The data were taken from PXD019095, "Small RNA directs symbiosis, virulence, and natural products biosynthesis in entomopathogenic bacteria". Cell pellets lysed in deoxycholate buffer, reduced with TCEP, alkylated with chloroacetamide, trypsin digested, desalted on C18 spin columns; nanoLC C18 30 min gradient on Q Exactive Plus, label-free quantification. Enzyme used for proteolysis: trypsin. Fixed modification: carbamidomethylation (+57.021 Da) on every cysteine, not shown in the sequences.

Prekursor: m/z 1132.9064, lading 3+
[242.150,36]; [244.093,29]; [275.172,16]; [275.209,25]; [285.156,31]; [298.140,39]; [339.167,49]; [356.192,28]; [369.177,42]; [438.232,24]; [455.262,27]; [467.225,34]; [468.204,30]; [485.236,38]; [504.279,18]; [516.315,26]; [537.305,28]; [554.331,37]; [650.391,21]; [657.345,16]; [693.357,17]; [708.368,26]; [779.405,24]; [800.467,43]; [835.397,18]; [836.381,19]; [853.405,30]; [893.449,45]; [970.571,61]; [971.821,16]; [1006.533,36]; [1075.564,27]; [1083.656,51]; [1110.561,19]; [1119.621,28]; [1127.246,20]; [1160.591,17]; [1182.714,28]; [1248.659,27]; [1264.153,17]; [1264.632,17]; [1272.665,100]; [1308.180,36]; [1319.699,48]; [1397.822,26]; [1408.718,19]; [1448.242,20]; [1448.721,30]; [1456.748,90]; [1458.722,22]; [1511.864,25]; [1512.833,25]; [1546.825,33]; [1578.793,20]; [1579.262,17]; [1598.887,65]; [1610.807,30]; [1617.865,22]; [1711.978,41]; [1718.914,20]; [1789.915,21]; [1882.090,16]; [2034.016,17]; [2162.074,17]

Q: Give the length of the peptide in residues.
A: 33 residues.

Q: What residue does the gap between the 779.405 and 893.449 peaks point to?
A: The interval measures 114.044 and matches asparagine (N), residue mass 114.043.

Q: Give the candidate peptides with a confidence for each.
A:
* QLNEPAEAPQVSVDEATANLAELLNAGFGGDKK (0.99)

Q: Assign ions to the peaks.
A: b2 = 242.150, int. NE = 244.093, y2 = 275.209, int. EPA = 298.140, b3-NH3 = 339.167, b3 = 356.192, int. PAEA = 369.177, b4-H2O = 467.225, b4-NH3 = 468.204, b4 = 485.236, y5 = 504.279, y7 = 708.368, y8 = 779.405, b8-H2O = 835.397, b8-NH3 = 836.381, b8 = 853.405, y9 = 893.449, y10 = 1006.533, y22^2 = 1110.561, y11 = 1119.621, y12 = 1248.659, y25-NH3^2 = 1264.153, b12 = 1264.632, y25^2 = 1272.665, y26^2 = 1308.180, y13 = 1319.699, y29^2 = 1456.748, y15 = 1546.825, y16 = 1617.865, y17 = 1718.914, y20 = 2034.016